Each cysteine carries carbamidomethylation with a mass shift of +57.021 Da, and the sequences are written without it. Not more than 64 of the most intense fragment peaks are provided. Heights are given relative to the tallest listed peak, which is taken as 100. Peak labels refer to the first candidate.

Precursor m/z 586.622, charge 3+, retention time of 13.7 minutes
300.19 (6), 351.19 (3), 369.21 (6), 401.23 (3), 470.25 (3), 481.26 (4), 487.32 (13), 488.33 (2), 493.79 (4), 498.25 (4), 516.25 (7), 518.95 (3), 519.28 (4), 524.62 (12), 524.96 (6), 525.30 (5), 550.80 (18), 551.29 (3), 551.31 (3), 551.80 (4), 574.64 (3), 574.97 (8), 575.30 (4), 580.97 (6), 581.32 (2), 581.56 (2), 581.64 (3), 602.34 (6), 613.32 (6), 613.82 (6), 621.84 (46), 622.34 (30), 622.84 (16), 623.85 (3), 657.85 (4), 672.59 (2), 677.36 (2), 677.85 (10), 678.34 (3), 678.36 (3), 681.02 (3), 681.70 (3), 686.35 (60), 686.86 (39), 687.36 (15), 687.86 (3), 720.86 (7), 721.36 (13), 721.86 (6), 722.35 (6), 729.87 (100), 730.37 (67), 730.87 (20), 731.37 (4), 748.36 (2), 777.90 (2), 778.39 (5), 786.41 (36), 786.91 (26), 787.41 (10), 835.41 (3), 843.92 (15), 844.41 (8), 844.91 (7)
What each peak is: b3 = 300.19 | y4 = 487.32 | y4 isotope = 488.33 | b5 = 516.25 | y14^3 = 524.62 | y9^2 = 550.80 | y5 = 602.34 | y11^2 = 621.84 | y12^2 = 686.35 | y13^2 = 729.87 | y14^2 = 786.41 | y15^2 = 843.92
Proposed peptide: ADLSEAANRNNDALRQ
How sure: 99%
Other candidates: none
Mods: none; Chemical formula: C69H116N26O28; Calculated mass: 1756.8452 Da; Bonds covered: 8 of 15; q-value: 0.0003; From protein: Vimentin (VIM, P08670); Position in protein: 296-311; Organism: Homo sapiens; Cleavage: one end was not made by the enzyme; Order not shown by the fragments: N8-N11, A13-Q16

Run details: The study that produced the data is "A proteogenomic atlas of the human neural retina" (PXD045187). Taxonomy: Homo sapiens. Experimental condition: material: neural retina; clinical group: healthy (no visual impairment). The protein sample was treated with chymotrypsin for digestion. Instrument = timsTOF Pro 2. Fragments were measured at unit resolution, so match them within 0.5 m/z.